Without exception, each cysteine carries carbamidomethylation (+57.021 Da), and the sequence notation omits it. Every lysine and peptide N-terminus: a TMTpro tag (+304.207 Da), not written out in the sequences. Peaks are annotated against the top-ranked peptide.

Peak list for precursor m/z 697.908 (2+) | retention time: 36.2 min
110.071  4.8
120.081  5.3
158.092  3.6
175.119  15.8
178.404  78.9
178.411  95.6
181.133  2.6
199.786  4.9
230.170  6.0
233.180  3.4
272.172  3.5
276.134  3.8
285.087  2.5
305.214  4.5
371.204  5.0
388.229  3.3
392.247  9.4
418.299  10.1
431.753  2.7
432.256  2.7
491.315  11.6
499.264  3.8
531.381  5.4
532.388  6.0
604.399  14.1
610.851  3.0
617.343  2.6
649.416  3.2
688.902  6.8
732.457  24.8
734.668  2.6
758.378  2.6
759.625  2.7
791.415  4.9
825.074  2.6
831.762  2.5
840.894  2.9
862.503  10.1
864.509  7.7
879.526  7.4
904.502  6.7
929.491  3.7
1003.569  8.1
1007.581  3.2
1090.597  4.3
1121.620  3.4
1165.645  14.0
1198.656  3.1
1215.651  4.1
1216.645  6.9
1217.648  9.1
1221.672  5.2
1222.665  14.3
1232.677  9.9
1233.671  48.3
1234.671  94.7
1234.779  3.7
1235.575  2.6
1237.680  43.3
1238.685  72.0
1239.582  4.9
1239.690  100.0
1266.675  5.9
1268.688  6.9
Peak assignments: [(120.08, "immonium F"), (158.09, "y1-17"), (175.12, "y1"), (305.21, "whole tag"), (371.20, "y3-17"), (388.23, "y3"), (392.25, "b1"), (491.32, "b2"), (499.26, "y4-17"), (604.40, "b3"), (688.90, "prec-18^2"), (732.46, "b4"), (791.42, "y6"), (862.50, "b5-17"), (879.53, "b5"), (904.50, "y7"), (1003.57, "y8"), (1007.58, "b6"), (1121.62, "b7")]
Best match: SVLQFQNVR [0.99]
Modifications: only the fixed ones; Formula: C56[13C]7H104N16[15N]2O17; Calculated mass: 1393.8002 Da; Backbone bonds with an ion: 8 of 8; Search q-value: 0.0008; Measured neutral mass: 1393.801 Da

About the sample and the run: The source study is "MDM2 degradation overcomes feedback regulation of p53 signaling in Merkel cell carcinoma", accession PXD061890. Material from Homo sapiens was analysed. The peptides result from digestion with trypsin. Instrument: Orbitrap Fusion Lumos (fragmentation by HCD).